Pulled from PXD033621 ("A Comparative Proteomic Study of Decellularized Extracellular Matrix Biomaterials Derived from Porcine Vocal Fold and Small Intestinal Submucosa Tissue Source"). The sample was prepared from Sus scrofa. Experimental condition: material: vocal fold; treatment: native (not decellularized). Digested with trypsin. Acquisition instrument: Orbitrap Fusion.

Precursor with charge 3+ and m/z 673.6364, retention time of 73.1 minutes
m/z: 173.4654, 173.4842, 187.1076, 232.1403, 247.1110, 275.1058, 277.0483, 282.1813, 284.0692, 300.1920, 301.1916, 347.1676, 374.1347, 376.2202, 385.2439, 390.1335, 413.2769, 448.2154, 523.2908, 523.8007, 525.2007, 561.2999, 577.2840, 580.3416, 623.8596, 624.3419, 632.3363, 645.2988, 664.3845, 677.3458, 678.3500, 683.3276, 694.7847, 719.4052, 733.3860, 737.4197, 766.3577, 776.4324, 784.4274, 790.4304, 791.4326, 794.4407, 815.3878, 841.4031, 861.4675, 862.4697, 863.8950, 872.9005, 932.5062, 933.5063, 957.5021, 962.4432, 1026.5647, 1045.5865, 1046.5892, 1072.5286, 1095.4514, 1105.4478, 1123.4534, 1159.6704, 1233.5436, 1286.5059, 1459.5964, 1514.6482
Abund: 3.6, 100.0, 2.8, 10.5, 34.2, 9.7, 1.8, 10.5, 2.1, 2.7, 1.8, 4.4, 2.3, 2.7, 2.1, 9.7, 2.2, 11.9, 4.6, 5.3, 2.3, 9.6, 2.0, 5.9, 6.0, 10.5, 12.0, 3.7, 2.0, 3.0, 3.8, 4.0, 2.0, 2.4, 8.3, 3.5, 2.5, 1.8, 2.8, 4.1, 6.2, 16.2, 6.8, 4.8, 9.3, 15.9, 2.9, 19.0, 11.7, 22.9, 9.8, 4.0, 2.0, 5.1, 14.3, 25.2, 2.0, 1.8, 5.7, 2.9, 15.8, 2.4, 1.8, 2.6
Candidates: {"C(cm)IDVRPGYC(cm)YTALTN(deam)GR": "99%"}
Mods: carboxymethylation on C1, carboxymethylation on C9 and deamidation on N15; Molecular formula: C85H131N23O30S2; Theoretical neutral mass: 2017.8874 Da; Error: +0.0 ppm; Bonds covered: 11 of 16; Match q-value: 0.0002; Observed mass: 2017.887 Da; Stretches of unproven order: C1-I2, V4-R5, P6-Y8, G16-R17
Fragment matches:
- a2, 247.1110
- y15 2+, 872.9005
- y6, 632.3363
- y4, 448.2154
- y2, 232.1403
- b3, 390.1335
- b2, 275.1058
- y5, 561.2999
- y7, 733.3860
- y14 2+, 815.3878
- b9, 1123.4534
- y3, 347.1676
- b8, 962.4432
- b5, 645.2988
- y15-H2O 2+, 863.8950
- b9-H2O, 1105.4478